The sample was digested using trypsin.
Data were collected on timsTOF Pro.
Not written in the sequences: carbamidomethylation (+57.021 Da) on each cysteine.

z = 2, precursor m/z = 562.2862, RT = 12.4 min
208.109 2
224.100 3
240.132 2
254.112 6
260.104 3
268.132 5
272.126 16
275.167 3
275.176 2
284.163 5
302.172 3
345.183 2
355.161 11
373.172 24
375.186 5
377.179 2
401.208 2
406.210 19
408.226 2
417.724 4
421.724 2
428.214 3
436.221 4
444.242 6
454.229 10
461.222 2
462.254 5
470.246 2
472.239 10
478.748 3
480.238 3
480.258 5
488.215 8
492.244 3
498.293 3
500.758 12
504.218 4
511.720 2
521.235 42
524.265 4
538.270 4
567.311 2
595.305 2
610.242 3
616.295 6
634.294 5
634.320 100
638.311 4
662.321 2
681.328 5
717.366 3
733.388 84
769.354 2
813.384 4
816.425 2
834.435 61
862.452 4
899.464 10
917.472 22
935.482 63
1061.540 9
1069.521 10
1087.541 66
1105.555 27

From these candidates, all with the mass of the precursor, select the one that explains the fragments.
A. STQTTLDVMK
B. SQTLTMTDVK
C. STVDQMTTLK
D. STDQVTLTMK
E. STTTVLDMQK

Candidate E, STTTVLDMQK.

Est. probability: 0.99
Explained peaks:
y2 275.17
y3 406.21
y4 521.24
y5 634.32
y6 733.39
y7 834.44
y7(2+) 417.72
y8 935.48
y7-H2O 816.43
y8-H2O 917.47
b3-H2O 272.13
b4-H2O 373.17
b5-H2O 472.24
internal-MQ 260.10
internal-TTV 302.17
internal-LDMQ 488.22